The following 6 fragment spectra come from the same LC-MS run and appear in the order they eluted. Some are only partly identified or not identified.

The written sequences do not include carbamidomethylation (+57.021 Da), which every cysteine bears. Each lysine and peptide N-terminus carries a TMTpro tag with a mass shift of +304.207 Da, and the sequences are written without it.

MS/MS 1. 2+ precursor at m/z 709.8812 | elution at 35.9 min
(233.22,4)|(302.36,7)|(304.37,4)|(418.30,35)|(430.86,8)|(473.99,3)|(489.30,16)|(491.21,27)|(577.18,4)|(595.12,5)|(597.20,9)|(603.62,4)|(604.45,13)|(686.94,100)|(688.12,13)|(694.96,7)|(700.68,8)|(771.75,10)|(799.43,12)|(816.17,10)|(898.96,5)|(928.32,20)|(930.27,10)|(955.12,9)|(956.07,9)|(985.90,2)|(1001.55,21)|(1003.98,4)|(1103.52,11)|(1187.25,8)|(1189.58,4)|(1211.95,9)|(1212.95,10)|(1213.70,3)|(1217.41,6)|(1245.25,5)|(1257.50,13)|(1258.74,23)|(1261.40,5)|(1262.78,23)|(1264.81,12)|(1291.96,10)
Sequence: IANPVEGS(fo)SGR [tentative] / IANPVEGSS(fo)GR [tentative]
These differ only in where the modification sits.
Identified fragments (best match): {"b(1)": 418.30, "b(2)": 489.30, "y(5)": 491.21, "b(5)": 799.43, "y(8)": 816.17, "b(6)": 928.32, "y(9)": 930.27, "y(10)": 1001.55}

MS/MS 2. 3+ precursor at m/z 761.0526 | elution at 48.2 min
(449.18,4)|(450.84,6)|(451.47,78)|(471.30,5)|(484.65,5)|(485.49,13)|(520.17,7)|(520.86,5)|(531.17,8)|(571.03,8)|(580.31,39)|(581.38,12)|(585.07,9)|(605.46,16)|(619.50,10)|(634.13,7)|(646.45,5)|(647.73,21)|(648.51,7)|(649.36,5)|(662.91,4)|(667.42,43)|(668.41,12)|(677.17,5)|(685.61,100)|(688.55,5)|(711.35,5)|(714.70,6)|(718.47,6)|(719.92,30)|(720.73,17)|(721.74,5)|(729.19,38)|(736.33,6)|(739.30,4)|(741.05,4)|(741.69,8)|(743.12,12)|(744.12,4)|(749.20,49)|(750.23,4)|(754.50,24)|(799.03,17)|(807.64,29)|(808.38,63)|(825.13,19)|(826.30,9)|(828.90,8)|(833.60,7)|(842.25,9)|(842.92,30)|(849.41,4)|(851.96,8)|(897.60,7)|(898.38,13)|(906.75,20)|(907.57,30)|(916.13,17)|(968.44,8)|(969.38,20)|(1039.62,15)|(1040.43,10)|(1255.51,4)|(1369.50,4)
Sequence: GTSFEAAATS(fo)GGSASSEK [tentative] / GTSFEAAAT(fo)SGGSASSEK [tentative]
These differ only in where the modification sits.
Identified fragments (best match): {"y(1)": 451.47, "y(7)^2+": 485.49, "y(2)": 580.31, "y(2) isotope": 581.38, "b(10)-H2O^2+": 619.50, "y(3)": 667.42, "y(3) isotope": 668.41, "b(12)^2+": 685.61, "b(13)^2+": 729.19, "y(4)": 754.50, "b(15)-H2O^2+": 799.03, "b(6)": 897.60, "b(17)^2+": 916.13, "b(7)": 968.44, "y(7)": 969.38, "b(8)": 1039.62, "b(8) isotope": 1040.43, "b(10)": 1255.51, "b(12)": 1369.50}

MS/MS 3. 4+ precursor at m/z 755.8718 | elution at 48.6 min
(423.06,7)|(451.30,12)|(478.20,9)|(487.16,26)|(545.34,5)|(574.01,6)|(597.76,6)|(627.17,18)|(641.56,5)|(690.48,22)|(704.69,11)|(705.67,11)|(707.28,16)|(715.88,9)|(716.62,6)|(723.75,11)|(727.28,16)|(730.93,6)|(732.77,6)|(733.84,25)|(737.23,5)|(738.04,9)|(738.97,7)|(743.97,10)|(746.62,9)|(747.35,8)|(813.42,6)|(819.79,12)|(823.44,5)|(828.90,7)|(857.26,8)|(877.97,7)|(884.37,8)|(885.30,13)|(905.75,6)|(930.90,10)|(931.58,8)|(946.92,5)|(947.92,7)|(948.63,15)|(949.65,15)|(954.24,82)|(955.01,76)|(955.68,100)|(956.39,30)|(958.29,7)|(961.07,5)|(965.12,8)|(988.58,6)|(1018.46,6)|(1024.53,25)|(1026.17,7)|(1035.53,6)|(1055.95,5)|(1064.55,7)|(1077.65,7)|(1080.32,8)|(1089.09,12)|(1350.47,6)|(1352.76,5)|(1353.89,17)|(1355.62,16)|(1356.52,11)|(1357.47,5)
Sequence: none found

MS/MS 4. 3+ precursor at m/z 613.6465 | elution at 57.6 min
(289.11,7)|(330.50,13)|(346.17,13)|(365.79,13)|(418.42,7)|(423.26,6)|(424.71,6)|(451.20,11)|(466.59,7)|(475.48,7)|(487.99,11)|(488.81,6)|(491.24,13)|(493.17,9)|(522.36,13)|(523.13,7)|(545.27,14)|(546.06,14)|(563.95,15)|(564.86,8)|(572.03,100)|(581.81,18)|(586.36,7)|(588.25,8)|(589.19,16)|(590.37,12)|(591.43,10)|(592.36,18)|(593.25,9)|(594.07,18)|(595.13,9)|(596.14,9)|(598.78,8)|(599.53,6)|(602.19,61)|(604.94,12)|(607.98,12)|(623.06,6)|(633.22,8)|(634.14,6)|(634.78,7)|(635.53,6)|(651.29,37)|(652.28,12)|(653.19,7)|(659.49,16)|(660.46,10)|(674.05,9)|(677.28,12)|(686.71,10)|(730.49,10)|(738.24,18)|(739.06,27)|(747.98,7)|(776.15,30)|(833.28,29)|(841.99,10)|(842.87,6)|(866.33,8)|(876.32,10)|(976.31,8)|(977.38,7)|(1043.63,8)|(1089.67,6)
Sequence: GILAADES(fo)VGTM(ox)GNR [fairly confident]
Identified fragments: {"y(2)": 289.11, "y(3)": 346.17, "b(2)": 475.48, "b(7)^2+": 487.99, "y(4)": 493.17, "b(8)^2+": 545.27, "b(3)": 588.25, "y(5)": 594.07, "y(5) isotope": 595.13, "precursor-H2O^3+": 607.98, "y(6)-H2O": 633.22, "y(6)": 651.29, "y(6) isotope": 652.28, "b(4)": 659.49, "b(11)^2+ or y(13)-H2O^2+": 674.05, "b(5)": 730.49, "b(13)^2+": 776.15, "b(14)^2+": 833.28, "b(8)": 1089.67}

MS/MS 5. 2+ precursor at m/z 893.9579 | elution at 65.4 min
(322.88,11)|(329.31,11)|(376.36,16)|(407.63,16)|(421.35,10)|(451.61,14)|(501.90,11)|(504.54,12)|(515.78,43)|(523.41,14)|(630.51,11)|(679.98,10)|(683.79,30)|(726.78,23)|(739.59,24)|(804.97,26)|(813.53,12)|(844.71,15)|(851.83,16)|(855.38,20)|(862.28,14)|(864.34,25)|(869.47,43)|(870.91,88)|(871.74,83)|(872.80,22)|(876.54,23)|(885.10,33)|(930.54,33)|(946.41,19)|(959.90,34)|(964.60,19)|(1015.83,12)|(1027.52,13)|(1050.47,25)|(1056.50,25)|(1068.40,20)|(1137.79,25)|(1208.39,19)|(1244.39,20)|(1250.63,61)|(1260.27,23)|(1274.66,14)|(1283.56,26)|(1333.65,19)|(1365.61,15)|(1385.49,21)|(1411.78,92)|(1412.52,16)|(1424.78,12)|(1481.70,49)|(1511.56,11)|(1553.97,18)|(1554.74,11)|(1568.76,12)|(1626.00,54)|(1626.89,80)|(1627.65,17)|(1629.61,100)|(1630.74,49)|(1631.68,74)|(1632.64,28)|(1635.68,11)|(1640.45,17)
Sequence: AGAGSATLS(fo)MAYAGAR [doubtful] / AGAGSAT(fo)LSMAYAGAR [doubtful]
These differ only in where the modification sits.
Identified fragments (best match): {"b(1)": 376.36, "b(3)": 504.54, "b(5)-H2O": 630.51, "y(7)": 739.59, "precursor-H2O^2+": 885.10, "y(10)-H2O": 1050.47, "y(10)": 1068.40, "b(11)": 1250.63, "y(13)": 1283.56, "y(15)": 1411.78}

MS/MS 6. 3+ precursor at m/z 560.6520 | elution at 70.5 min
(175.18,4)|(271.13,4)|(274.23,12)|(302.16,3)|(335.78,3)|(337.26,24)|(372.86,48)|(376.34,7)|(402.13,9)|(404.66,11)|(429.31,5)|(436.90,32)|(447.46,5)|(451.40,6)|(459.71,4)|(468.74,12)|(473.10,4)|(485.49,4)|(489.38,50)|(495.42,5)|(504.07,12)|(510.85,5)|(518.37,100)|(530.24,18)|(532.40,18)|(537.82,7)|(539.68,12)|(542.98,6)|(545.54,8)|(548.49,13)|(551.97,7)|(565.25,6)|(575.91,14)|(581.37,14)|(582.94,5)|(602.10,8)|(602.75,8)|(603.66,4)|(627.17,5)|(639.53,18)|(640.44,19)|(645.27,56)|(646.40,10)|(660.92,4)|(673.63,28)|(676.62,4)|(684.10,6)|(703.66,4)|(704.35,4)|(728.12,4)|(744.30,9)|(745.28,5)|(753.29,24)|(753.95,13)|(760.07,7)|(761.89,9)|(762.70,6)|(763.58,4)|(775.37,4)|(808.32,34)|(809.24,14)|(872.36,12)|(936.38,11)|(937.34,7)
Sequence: ALIAAQYS(fo)GAQVR [fairly confident]
Identified fragments: {"y(1)": 175.18, "y(2)": 274.23, "b(5)^2+": 372.86, "b(1)": 376.34, "y(3)": 402.13, "y(7)^2+": 404.66, "b(6)^2+": 436.90, "y(8)^2+": 468.74, "y(4)": 473.10, "b(2)": 489.38, "y(9)^2+": 504.07, "b(7)^2+": 518.37, "y(5)": 530.24, "y(10)^2+": 539.68, "b(8)^2+": 575.91, "y(6)": 645.27, "y(6) isotope": 646.40, "b(5) or b(12)-H2O^2+": 744.30, "b(12)^2+": 753.29, "y(7)": 808.32, "y(7) isotope": 809.24, "b(6)": 872.36, "y(8)": 936.38, "y(8) isotope": 937.34}

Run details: In terms of species, the sample is from Mus musculus. Conditions of this sample: material: liver; mixed channels: liver from 8 mouse strains (129S1/SvImJ, A/J, C57BL/6J, CAST/EiJ, NOD/ShiLtJ, NZO/HlLtJ, PWK/PhJ, WSB/EiJ). For digestion, trypsin was used. These are CID spectra acquired on Orbitrap Eclipse. Fragment masses are of low resolution, good to about 0.5 m/z.